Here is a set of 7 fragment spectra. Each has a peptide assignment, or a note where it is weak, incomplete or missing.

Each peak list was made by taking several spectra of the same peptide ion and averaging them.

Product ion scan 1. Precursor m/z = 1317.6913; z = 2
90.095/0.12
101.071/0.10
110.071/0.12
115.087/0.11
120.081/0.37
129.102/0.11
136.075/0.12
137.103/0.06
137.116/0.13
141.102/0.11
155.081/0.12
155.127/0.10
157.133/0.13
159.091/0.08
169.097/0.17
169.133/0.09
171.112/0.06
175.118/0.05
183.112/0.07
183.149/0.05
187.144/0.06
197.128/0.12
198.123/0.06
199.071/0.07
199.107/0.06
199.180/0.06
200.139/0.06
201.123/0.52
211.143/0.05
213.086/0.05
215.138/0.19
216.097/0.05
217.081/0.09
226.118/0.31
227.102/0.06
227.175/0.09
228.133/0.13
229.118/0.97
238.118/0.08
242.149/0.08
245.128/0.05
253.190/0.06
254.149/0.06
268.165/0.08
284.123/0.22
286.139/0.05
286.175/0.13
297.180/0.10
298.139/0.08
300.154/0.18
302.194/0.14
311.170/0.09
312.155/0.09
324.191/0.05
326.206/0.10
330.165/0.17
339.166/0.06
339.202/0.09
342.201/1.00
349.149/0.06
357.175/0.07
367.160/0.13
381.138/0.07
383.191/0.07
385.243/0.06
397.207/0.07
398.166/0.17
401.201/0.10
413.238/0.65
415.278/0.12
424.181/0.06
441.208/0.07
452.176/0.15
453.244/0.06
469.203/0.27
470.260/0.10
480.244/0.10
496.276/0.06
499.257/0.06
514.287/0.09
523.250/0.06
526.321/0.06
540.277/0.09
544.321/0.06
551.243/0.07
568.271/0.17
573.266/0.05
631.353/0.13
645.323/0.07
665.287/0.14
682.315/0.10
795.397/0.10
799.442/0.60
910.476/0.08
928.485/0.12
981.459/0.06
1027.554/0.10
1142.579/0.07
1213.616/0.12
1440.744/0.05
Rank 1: DLLAITPGENAVNIADVEPASELFK(+8)
Reliability: 0.99
Peak annotations:
120.08: imm(F)
137.12: y1-H2O
141.10: int. PA-CO
155.08: int. PG
155.13: y1
169.10: int. PA
171.11: int. AV
187.14: int. IT-CO
197.13: int. IT-H2O
199.07: int. SE-H2O
199.11: int. TP
199.18: int. LL-CO
200.14: int. NI-CO
201.12: a2
215.14: int. IT
217.08: int. SE
227.10: int. EP
227.18: int. LL
228.13: int. NI
229.12: b2
268.17: int. AIT-H2O
284.12: int. PGE
286.14: int. ADV
286.18: int. AIT
298.14: int. EPA
300.15: int. IAD
302.19: y2
312.16: int. SEL-H2O
324.19: b3-H2O
330.17: int. SEL
342.20: b3
385.24: a4
397.21: int. VEPA
398.17: int. PGEN
401.20: int. ASEL
413.24: b4
415.28: y3
469.20: int. PGENA
526.32: b5
544.32: y4
568.27: int. PGENAV
631.35: y5
645.32: int. PASELF
799.44: y7
928.49: y8
1027.55: y9
1142.58: y10
1213.62: y11
1440.74: y13

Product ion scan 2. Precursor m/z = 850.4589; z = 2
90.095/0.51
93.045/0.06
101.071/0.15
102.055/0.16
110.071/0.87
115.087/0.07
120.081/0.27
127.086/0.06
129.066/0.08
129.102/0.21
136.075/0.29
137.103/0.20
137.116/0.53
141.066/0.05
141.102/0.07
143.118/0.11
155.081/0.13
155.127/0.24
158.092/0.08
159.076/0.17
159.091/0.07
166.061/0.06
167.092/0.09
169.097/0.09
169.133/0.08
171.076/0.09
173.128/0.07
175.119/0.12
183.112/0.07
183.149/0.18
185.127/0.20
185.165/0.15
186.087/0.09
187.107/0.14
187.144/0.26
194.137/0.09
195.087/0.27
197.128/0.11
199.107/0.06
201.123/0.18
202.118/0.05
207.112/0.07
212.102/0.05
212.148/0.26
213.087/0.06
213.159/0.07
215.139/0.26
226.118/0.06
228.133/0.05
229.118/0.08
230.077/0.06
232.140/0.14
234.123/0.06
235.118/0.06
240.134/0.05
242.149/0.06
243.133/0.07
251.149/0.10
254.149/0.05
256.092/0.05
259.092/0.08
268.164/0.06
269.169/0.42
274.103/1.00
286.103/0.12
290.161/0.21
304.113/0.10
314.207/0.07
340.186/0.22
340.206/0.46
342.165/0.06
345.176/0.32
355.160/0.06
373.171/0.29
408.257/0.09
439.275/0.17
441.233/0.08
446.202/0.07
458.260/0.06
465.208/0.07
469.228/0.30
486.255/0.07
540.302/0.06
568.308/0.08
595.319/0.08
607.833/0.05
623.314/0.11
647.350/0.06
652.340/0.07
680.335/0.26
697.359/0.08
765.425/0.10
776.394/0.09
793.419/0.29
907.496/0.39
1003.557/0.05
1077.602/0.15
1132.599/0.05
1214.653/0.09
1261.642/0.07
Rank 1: TGDVIHGLPLEEVAGGK(+8)
Reliability: 0.99
Peak annotations:
102.06: imm(E)
110.07: imm(H)
137.12: y1-H2O
141.07: b2-H2O
155.13: y1
159.08: b2
186.09: int. AGG
194.14: y2-H2O
212.15: y2
228.13: int. VAG
256.09: b3-H2O
268.16: int. GLP
269.17: y3
274.10: b3
340.19: int. PLE
340.21: y4
345.18: a4
355.16: b4-H2O
373.17: b4
439.28: y5
458.26: a5
469.23: int. PLEE
486.26: b5
595.32: a6
607.83: y12^2
623.31: b6
652.34: a7
680.34: b7
697.36: y7
765.43: a8
793.42: b8
907.50: y9
1003.56: b10
1077.60: y11
1132.60: b11
1214.65: y12
1261.64: b12

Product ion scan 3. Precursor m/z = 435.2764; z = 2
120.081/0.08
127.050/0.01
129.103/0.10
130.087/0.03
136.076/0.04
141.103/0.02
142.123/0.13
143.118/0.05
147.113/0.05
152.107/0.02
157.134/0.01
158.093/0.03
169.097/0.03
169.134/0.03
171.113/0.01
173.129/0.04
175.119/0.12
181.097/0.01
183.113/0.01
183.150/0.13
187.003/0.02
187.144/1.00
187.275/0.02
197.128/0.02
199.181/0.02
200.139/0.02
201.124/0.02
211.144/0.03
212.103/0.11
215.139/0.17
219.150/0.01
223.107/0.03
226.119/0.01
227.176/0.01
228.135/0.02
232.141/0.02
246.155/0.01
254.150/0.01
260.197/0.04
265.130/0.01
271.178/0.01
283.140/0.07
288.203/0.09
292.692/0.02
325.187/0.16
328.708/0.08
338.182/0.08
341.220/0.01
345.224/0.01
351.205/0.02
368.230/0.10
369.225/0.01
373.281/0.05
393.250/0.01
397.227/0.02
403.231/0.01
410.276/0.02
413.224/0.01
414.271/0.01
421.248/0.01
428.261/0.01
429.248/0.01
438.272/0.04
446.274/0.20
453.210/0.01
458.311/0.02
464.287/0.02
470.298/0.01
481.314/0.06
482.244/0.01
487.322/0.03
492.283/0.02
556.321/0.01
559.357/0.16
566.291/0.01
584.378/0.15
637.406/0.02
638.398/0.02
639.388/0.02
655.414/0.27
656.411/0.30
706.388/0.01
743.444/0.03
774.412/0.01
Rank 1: TIAPNLLK
Reliability: 0.99
Peak annotations:
129.10: y1-H2O
130.09: y1-NH3
147.11: y1
187.14: a2
197.13: b2-H2O
215.14: b2
260.20: y2
283.14: int. APN
292.69: y5^2
325.19: int. PNL
341.22: int. NLL
373.28: y3
438.27: int. PNLL
470.30: y4-NH3
487.32: y4
584.38: y5
655.41: y6

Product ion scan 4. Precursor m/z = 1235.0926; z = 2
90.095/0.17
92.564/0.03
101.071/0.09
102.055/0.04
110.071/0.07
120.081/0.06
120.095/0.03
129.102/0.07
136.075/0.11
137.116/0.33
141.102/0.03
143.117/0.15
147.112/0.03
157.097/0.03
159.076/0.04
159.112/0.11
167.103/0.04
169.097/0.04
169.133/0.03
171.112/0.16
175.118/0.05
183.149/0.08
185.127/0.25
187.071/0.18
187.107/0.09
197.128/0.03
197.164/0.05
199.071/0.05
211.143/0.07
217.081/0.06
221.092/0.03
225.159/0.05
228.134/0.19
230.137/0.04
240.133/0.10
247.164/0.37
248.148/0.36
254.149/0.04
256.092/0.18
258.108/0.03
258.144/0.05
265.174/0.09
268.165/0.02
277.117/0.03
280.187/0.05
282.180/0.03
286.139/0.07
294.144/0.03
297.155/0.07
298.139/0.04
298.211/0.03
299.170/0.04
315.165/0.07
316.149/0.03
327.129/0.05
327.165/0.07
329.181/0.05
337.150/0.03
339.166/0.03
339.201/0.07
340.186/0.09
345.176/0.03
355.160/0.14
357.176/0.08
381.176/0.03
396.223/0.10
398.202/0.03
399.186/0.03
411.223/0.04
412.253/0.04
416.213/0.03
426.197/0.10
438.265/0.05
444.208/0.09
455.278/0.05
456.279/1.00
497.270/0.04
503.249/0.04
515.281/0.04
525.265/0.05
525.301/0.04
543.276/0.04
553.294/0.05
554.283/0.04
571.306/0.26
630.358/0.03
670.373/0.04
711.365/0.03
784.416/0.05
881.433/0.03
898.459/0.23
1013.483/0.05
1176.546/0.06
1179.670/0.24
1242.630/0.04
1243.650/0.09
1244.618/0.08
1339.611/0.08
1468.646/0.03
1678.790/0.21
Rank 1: AVGESVQ(deam)K(deam)PLEYYDNNVN(deam)GTLR
Reliability: 0.25
Runners-up: AVGESVQK(deam)PLEYYDN(deam)NVN(deam)GTLR 0.15; AVGESVQK(deam)PLEYYDNN(deam)VN(deam)GTLR 0.15; AVGESVQK(deam)PLEYYDNNVN(deam)GTLR(cit) 0.10; another sequence or form 0.35
These differ only in where the modification sits.
Peak annotations, assuming the first:
102.06: imm(E)
136.08: imm(Y)
143.12: a2
171.11: b2
175.12: y1
228.13: b3
329.18: a4
339.17: b4-H2O
357.18: b4
416.21: a5
426.20: b5-H2O
444.21: b5
515.28: a6
525.27: b6-H2O
543.28: b6
1013.48: y17^2

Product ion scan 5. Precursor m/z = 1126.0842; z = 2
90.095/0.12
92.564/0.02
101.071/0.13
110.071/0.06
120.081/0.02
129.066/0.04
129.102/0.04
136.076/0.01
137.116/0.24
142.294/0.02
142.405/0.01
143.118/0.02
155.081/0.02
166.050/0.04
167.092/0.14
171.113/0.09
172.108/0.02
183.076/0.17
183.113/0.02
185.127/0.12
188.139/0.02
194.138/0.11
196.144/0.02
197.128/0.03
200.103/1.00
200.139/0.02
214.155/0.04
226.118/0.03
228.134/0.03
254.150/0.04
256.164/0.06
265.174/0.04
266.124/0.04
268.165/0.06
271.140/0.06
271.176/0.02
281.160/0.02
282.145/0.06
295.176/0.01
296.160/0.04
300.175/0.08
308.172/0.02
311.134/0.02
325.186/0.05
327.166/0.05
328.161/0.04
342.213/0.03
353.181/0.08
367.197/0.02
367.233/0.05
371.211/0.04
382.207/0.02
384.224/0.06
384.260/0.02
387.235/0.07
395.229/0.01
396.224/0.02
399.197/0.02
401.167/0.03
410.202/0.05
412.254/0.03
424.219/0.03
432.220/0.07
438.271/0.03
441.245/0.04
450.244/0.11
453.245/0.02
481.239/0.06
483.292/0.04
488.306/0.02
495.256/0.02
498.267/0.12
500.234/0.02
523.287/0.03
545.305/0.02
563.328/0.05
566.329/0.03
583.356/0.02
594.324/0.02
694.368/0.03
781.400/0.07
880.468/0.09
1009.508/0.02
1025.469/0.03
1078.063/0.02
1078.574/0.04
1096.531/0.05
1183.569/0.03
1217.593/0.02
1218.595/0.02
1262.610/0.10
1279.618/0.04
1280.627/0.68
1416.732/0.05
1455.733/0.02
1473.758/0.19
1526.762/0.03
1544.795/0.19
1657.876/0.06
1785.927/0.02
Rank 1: AQVAQIAGKPSSEVSM(cam)IH(cam)AR(cam)
Reliability: 0.35
Runners-up: AQVAQIAGK(cam)PSSEVSM(cam)IHAR(cam) 0.10; AQVAQIAGKPSSE(cam)VSM(cam)IHAR(cam) 0.05; another sequence or form 0.50
These differ only in where the modification sits.
Peak annotations, assuming the first:
101.07: imm(Q)
110.07: imm(H)
172.11: a2
183.08: b2-NH3
200.10: b2
271.18: a3
281.16: b3-H2O
282.15: b3-NH3
353.18: b4-NH3
384.22: int. AQIA
401.17: int. PSSE
412.25: int. VAQI
481.24: b5-NH3
498.27: b5
500.23: int. PSSEV
594.32: b6-NH3
781.40: y5-NH3
1096.53: y8-NH3
1183.57: y9-NH3

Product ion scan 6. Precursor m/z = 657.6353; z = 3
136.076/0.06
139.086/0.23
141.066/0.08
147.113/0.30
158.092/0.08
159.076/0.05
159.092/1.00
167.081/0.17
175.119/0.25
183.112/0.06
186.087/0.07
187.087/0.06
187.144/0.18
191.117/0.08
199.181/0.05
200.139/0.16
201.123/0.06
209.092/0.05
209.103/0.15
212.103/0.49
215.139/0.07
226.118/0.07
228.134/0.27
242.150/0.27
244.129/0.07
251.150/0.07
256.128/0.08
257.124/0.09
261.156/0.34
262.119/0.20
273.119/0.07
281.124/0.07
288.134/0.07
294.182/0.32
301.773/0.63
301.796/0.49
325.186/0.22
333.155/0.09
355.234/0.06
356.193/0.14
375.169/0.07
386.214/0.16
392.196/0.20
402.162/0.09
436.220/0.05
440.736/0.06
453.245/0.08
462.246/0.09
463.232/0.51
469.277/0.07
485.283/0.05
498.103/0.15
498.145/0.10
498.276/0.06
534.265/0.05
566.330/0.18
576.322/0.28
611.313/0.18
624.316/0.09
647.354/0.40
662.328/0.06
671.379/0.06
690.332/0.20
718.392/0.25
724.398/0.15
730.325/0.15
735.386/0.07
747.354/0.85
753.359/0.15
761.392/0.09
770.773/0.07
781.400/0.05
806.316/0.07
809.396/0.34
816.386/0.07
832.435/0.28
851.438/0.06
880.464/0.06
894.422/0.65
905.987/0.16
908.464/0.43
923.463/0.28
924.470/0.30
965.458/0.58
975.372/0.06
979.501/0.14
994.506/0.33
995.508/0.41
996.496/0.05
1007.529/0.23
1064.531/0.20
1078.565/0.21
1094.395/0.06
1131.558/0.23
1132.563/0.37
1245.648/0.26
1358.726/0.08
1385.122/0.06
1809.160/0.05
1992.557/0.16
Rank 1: TGNETSDTWFNAAIAMNK
Reliability: 0.99
Peak annotations:
141.07: b2-H2O
147.11: y1
159.08: b2
159.09: imm(W)
244.13: y2-NH3
257.12: int. NAA
261.16: y2
273.12: b3
333.16: int. FNA
375.17: y3-NH3
392.20: y3
402.16: b4
463.23: y4
576.32: y5
647.35: y6
718.39: y7
806.32: b8
832.44: y8
975.37: b9-NH3
979.50: y9

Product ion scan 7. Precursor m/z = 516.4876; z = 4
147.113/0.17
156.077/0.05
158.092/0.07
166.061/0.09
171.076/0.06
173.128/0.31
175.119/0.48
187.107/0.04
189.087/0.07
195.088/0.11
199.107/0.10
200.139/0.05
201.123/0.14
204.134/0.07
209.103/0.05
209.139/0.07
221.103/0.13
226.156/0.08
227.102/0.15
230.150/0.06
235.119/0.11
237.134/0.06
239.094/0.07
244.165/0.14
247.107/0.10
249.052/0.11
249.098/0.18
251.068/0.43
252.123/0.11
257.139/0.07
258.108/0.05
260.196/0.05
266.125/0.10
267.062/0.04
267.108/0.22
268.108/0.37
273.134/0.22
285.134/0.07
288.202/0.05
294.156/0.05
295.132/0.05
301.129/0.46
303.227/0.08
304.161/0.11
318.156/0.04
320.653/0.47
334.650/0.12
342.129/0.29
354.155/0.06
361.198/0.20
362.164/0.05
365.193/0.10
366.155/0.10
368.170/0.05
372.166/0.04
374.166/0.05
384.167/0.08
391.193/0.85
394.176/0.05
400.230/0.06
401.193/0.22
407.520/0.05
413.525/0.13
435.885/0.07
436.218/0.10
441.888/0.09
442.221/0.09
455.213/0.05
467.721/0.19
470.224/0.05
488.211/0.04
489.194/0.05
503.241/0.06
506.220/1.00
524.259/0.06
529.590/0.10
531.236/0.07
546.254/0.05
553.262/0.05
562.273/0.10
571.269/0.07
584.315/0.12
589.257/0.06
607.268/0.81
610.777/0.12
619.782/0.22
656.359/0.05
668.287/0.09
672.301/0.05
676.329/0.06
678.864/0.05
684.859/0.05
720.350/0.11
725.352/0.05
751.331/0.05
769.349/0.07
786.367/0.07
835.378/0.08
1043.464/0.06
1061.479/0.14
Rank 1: HYMFH(cam)TKPEDLTDSER
Reliability: 0.35
Runners-up: HYM(cam)FHTKPEDLTDSER 0.30; HYMFHTK(cam)PEDLTDSER 0.30
These differ only in where the modification sits.
Peak annotations, assuming the first:
158.09: y1-NH3
175.12: y1
273.13: a2
295.13: y5-H2O^2
301.13: b2
304.16: y2
342.13: int. PED
374.17: y3-NH3
391.19: y3
455.21: int. PEDL
470.22: int. KPED
488.21: y4-H2O
489.19: y4-NH3
506.22: y4
531.24: y9^2
589.26: y5-H2O
607.27: y5
672.30: b10^2
720.35: y6
835.38: y7
1043.46: y9-H2O
1061.48: y9

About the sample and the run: Sample organism: Escherichia coli. Ions fragmented via HCD.